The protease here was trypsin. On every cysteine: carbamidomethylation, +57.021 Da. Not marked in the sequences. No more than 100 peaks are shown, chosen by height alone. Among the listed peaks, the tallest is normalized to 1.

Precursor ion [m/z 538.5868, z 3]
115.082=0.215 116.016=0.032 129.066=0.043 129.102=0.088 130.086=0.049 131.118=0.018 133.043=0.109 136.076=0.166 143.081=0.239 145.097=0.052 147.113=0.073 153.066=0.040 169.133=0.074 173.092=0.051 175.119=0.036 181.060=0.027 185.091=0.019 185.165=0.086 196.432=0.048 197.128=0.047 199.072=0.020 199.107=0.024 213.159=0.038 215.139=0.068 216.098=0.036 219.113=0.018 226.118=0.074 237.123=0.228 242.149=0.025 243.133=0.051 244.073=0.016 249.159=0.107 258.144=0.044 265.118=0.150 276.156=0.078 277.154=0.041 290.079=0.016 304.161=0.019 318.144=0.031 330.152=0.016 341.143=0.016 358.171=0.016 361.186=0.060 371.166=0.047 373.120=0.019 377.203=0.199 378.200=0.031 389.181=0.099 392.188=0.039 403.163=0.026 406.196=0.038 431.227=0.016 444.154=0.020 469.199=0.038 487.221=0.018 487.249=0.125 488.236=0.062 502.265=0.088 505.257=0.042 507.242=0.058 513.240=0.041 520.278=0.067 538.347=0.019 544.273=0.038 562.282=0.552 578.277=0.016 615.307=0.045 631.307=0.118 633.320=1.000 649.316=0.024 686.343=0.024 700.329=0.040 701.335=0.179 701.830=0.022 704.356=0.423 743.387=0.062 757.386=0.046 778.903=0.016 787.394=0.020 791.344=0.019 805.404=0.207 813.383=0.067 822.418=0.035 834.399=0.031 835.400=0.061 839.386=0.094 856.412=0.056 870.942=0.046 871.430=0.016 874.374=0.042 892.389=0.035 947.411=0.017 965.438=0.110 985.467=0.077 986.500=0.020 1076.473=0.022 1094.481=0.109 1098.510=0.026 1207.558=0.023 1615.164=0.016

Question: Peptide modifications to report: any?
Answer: No, none to report.

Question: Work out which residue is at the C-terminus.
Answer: K (lysine).

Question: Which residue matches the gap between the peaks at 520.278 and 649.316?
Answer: Between the peaks lies a gap of 129.038, matching glutamate (E), for which the residue mass is 129.043.

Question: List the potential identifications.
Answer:
* AATYIECTAAGQTEK (99%)

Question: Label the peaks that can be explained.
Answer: 147.11 is y_1 +K; 276.16 is y_2 +E; 377.20 is y_3 +T; 505.26 is y_4 +Q; 562.28 is y_5 +G; 633.32 is y_6 +A; 704.36 is y_7 +A; 805.40 is y_8 +T; 965.44 is y_9 +C; 1094.48 is y_10 +E; 1207.56 is y_11 +I; 143.08 is b_2 +AA; 520.28 is b_5 +TYI; 649.32 is b_6 +E; 129.10 is y_1-H2O; 130.09 is y_1-NH3; 258.14 is y_2-H2O; 487.25 is y_4-H2O; 488.24 is y_4-NH3; 544.27 is y_5-H2O; 615.31 is y_6-H2O; 686.34 is y_7-H2O; 787.39 is y_8-H2O; 1076.47 is y_10-H2O; 226.12 is b_3-H2O; 389.18 is b_4-H2O; 502.27 is b_5-H2O; 631.31 is b_6-H2O; 791.34 is b_7-H2O; 892.39 is b_8-H2O; 129.07 is int. AG; 145.10 is int. AT-CO; 173.09 is int. AT; 215.14 is int. IE-CO; 237.12 is int. TY-CO; 243.13 is int. IE; 249.16 is int. YI-CO; 265.12 is int. TY; 277.15 is int. YI; 290.08 is int. EC; 358.17 is int. AGQT; 378.20 is int. TYI; 403.16 is int. IEC; 406.20 is int. YIE; 507.24 is int. TYIE; 133.04 is immonium C(cam); 136.08 is immonium Y

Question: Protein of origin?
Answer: 2-isopropylmalate synthase (SMACR_05453, A0A8S8ZLV2), residues 539 to 553.